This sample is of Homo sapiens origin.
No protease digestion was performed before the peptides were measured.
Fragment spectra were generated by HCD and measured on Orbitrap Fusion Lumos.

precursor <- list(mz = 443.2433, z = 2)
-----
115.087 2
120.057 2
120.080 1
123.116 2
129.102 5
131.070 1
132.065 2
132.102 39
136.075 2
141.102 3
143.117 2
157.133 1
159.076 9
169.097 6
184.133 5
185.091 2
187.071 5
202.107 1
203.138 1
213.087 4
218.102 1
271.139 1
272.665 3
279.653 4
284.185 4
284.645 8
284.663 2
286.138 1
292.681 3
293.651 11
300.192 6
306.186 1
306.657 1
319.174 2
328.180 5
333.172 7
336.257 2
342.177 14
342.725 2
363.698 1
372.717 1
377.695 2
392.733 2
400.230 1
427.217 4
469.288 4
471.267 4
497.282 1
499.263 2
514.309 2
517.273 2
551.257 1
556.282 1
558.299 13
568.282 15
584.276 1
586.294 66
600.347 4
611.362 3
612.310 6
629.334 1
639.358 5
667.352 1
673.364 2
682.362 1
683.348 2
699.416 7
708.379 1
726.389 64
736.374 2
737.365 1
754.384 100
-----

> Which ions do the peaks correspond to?
132.10 → y1
141.10 → int PA-CO
159.08 → a2
169.10 → int PA
185.09 → int SP
187.07 → b2
203.14 → y2
284.65 → b6-H2O(2+)
286.14 → b3
293.65 → b6(2+)
300.19 → y3
333.17 → b7-H2O(2+)
342.18 → b7(2+)
377.70 → b8(2+)
400.23 → int VRGS
471.27 → a5
499.26 → b5
558.30 → a6
568.28 → b6-H2O
586.29 → b6
600.35 → y6
683.35 → b7
699.42 → y7
726.39 → a8
736.37 → b8-H2O
737.37 → b8-NH3
754.38 → b8

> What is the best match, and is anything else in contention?
- DAVRGSPAI 99%

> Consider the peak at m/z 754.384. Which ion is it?
m/z 754.384 corresponds to b8, i.e. the first 8 residues (DAVRGSPA), charge 1+.

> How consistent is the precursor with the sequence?
Error in ppm: +0.5 (calculated m/z 443.2431).